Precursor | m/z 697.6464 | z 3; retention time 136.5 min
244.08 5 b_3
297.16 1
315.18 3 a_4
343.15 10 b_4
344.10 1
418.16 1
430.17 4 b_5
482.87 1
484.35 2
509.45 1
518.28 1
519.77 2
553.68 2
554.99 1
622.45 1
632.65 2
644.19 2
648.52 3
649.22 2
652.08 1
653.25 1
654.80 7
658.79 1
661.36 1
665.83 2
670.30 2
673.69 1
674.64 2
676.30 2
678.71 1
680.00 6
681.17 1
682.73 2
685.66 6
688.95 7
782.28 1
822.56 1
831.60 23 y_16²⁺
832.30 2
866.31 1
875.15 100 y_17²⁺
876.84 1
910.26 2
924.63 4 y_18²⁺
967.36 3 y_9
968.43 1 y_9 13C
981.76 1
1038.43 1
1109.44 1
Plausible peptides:
  [Acetyl]-SGGVSPVEQVAAGDM[Oxidation]DDTAAR 99%
Modifications: acetylation on the N-terminus and oxidation on M15; Calculated monoisotopic mass: 2089.9222 Da; Precursor error: -2.3 ppm; Matched intensity: 65%; Bonds covered: 4 of 20; Species: Rattus norvegicus; Stretches of unproven order: S1-G3, P6-A12, G13-R21

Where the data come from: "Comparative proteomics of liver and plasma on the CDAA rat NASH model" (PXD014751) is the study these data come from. The sample derives from Rattus norvegicus. The sample: strain: Han Wistar (RjHan:WI); time: 12 weeks on diet; diet: CDAA and CSAA animals mixed in one TMT plex. Proteolysis: trypsin. Instrument used: Orbitrap Fusion Lumos. Fragmentation used: CID. Expect fragment mass errors of up to 0.5 m/z.